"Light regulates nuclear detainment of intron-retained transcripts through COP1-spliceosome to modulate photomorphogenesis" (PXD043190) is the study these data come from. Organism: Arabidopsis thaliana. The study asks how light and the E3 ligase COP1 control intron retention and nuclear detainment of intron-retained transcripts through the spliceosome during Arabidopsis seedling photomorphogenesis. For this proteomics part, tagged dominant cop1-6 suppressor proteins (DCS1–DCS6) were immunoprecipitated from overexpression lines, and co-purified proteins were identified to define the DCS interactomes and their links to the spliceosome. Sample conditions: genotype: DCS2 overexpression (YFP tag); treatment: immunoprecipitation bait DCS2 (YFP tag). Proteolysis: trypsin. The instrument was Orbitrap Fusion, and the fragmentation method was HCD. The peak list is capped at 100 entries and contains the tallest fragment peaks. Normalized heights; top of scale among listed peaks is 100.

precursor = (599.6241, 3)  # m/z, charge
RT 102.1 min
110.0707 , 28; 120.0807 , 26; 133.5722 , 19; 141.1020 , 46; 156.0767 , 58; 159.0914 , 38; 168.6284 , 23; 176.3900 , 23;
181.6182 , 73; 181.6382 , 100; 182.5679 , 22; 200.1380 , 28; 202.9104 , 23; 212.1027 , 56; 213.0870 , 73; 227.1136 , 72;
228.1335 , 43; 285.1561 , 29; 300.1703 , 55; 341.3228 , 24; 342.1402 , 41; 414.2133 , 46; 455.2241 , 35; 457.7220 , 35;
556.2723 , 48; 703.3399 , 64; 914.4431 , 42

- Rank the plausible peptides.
  IWNLGSPDPNFTLDAH
Assignment confidence: firm, 99%
Also possible: none

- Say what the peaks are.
  110.0707 = immonium H, 120.0807 = immonium F, 156.0767 = y1, 159.0914 = immonium W, 200.1380 = internal NL-CO, 212.1027 = internal PN, 213.0870 = internal PD, 227.1136 = y2, 228.1335 = internal NL, 285.1561 = internal NLG, 300.1703 = b2, 342.1402 = y3, 414.2133 = b3, 455.2241 = y4, 457.7220 = y8++, 556.2723 = y5, 703.3399 = y6, 914.4431 = y8